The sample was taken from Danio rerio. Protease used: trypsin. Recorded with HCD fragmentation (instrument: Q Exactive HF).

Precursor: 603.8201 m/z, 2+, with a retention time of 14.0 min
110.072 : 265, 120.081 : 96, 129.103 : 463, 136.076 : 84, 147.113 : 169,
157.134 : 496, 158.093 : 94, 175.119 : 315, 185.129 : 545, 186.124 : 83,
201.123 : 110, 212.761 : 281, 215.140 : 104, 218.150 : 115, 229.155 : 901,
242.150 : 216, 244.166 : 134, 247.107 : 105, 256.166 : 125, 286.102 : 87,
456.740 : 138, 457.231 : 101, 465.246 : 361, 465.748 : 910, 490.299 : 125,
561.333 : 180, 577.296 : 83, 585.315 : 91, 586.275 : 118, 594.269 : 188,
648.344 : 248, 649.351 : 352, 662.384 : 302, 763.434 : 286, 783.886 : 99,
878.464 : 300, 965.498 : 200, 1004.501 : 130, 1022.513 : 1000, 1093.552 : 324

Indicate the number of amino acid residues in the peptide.
Residues: 12.

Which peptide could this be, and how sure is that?
LAGSDTTATTIR (0.99)

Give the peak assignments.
{"157.134": "a2", "158.093": "y1-NH3", "175.119": "y1", "185.129": "b2", "215.140": "int. TI", "242.150": "b3", "490.299": "y4", "561.333": "y5", "662.384": "y6", "763.434": "y7", "878.464": "y8", "965.498": "y9", "1004.501": "y10-H2O", "1022.513": "y10", "1093.552": "y11"}

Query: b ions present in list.
b2 and b3.